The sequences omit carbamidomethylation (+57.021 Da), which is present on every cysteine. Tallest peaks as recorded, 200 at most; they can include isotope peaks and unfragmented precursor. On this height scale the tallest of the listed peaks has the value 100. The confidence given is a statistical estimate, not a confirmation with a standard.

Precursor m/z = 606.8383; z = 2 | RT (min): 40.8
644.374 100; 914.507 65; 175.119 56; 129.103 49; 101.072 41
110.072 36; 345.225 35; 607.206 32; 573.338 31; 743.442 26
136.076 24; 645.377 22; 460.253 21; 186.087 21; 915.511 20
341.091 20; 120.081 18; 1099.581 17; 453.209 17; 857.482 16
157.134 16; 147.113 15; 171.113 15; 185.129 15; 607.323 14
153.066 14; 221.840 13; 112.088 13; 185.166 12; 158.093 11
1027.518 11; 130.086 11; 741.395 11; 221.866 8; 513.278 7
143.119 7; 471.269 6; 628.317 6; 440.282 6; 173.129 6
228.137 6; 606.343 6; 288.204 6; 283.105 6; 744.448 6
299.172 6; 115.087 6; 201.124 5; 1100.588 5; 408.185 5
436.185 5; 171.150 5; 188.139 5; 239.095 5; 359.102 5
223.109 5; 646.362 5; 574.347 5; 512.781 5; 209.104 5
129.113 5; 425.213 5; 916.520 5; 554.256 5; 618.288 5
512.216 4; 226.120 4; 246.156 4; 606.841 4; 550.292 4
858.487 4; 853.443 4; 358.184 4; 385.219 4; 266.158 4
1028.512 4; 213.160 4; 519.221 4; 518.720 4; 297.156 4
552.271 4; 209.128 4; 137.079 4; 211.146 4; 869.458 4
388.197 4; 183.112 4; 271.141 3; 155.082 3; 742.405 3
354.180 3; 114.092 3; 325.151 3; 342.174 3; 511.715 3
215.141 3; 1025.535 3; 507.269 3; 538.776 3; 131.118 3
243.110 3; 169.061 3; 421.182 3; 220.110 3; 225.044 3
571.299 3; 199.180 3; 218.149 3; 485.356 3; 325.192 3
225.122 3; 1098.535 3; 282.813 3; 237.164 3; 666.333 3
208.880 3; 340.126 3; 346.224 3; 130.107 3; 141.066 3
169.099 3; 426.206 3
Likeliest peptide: LGQGNVALDVAR
Assignment confidence: near certain
Chemical formula: C51H89N17O17
Intensity explained: 52%
Bond coverage: 11 of 11
Neutral mass: 1211.662 Da
Peak identities:
m/z 101.072: immonium Q
m/z 112.088: immonium R-NH3
m/z 129.113: immonium R
m/z 143.119: a2
m/z 157.134: AL-CO internal
m/z 158.093: y1-NH3
m/z 171.113: b2
m/z 175.119: y1
m/z 185.129: AL internal
m/z 186.087: GQ internal
m/z 243.110: GQG internal
m/z 246.156: y2
m/z 271.141: GNV internal
m/z 299.172: b3
m/z 345.225: y3
m/z 453.209: b5-NH3
m/z 460.253: y4
m/z 512.781: y10-H2O++
m/z 513.278: y10-NH3++
m/z 550.292: y11++
m/z 573.338: y5
m/z 574.347: y5 M+1
m/z 606.841: precursor++
m/z 644.374: y6
m/z 645.377: y6 M+1
m/z 743.442: y7
m/z 744.448: y7 M+1
m/z 857.482: y8
m/z 858.487: y8 M+1
m/z 914.507: y9
m/z 915.511: y9 M+1
m/z 916.520: y9 M+2
m/z 1025.535: y10-NH3
m/z 1099.581: y11
m/z 1100.588: y11 M+1

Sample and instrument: The sample analysed here came from Homo sapiens. The sample: material: liver tissue; method: LC-MS/MS, Q Exactive HF. The fragments were produced by HCD.